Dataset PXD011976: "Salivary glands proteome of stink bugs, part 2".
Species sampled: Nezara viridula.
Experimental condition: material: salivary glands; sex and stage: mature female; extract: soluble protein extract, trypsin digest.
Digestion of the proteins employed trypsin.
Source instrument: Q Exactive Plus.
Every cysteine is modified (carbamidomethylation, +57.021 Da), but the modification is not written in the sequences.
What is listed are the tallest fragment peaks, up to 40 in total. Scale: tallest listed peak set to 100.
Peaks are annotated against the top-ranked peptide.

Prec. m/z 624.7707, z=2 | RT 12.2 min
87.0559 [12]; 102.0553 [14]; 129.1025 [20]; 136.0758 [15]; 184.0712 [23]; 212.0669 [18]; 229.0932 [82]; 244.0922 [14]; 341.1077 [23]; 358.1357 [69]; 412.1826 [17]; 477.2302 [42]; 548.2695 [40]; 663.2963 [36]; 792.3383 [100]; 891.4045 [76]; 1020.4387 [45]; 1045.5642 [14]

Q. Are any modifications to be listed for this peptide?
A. None.

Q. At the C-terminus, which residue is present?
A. K, that is, lysine.

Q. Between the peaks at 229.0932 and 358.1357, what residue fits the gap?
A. Observed 129.0425, residue mass 129.0426, matched to glutamate (E).

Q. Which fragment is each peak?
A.
m/z 477.23: y4
m/z 548.27: y5 +A
m/z 663.30: y6 +D
m/z 792.34: y7 +E
m/z 891.40: y8 +V
m/z 1020.44: y9 +E
m/z 229.09: b2 +NN
m/z 358.14: b3 +E
m/z 129.10: y1-18
m/z 212.07: b2-17
m/z 341.11: b3-17
m/z 87.06: a1
m/z 244.09: internal NE
m/z 102.06: immonium E

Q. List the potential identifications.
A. NNEVEDASNEK (confident)

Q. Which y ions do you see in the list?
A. y4, y5, y6, y7, y8 and y9.

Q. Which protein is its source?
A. tRNA (adenine(58)-N(1))-methyltransferase non-catalytic subunit TRM6 (NEZAVI_LOCUS82, A0A9P0DV55), residues 267 to 277.